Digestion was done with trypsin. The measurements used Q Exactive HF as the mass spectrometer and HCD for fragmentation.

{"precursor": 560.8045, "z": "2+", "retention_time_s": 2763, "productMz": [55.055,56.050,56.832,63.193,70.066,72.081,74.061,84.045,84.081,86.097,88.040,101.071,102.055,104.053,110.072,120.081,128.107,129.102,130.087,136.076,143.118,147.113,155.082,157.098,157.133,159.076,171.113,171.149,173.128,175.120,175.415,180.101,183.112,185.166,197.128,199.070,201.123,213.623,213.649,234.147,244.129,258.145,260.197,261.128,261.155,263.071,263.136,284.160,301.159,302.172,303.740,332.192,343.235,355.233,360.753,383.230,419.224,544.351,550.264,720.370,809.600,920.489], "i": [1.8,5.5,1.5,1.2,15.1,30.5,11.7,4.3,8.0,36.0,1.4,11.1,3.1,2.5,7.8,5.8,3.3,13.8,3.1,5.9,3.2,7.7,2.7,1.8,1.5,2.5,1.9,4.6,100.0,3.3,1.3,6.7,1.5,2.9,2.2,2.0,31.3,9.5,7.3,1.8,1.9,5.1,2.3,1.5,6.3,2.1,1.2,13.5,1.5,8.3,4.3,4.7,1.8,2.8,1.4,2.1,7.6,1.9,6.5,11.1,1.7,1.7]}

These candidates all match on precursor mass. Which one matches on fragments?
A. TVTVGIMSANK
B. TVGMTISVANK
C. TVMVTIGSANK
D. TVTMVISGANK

A

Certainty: confident
Ion assignments: a2+ 173.128; Imm-L/I 86.097; b2+ 201.123; Imm-V 72.081; y1-H2O+ 129.102; b3-H2O+ 284.160; a1+ 74.061; y7+ 720.370; b3+ 302.172; Imm-K-NH3 84.081; y1+ 147.113; y4+ 419.224; y5+ 550.264; y2+ 261.155; int(TVG) 258.145; y3+ 332.192; int(GI-CO) 143.118; y1-NH3+ 130.087; Imm-M 104.053; int(SA) 159.076; b4-H2O+ 383.230; y2-NH3+ 244.129; int(GI) 171.113; int(VG) 157.098; y9+ 920.489; b2-H2O+ 183.112